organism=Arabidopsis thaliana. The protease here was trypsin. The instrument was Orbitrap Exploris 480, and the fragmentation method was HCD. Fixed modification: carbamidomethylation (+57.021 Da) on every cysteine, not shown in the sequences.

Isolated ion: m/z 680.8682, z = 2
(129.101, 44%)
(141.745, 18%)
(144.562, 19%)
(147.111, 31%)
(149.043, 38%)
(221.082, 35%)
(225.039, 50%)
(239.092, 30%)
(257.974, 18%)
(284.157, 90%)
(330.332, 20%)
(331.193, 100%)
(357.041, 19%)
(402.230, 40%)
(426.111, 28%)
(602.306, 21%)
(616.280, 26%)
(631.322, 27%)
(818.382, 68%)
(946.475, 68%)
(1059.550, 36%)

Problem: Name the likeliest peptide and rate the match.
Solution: VTTIKSEAEAPSK (prob. 0.99)

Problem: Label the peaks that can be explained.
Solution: 331.193 [y3], 284.157 [b3-H2O], 946.475 [y9], 818.382 [y8], 129.101 [y1-H2O], 402.230 [y4], 1059.550 [y10], 147.111 [y1], 631.322 [y12 2+], 602.306 [y6]

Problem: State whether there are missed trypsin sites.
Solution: 1 altogether: after K5.